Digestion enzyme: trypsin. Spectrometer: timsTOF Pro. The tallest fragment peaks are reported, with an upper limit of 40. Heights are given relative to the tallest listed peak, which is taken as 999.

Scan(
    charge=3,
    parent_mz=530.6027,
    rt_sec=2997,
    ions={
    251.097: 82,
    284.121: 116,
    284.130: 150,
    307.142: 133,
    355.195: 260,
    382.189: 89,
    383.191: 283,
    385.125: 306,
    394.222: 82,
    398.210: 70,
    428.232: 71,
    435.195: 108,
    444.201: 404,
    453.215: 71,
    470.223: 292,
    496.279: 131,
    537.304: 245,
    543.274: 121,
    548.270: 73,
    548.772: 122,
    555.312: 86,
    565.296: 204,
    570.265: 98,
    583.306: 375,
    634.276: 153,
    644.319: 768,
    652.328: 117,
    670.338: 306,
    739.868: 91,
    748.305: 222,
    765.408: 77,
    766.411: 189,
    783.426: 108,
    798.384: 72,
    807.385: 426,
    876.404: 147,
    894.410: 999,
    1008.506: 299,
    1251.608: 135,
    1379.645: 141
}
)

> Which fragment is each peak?
284.121 is internal PEG; 307.142 is y(2); 383.191 is internal PEGV; 385.125 is internal SHC(cam); 444.201 is y(3); 470.223 is internal PEGVS; 496.279 is b(5); 555.312 is a(6); 565.296 is b(6)-H2O; 583.306 is b(6); 644.319 is y(5); 765.408 is b(8)-H2O; 783.426 is b(8); 807.385 is y(6); 876.404 is y(7)-H2O; 894.410 is y(7); 1379.645 is y(12)

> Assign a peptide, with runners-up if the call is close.
  LPEGVSISYISHC(cam)K (98%)

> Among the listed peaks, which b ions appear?
b5, b6 and b8.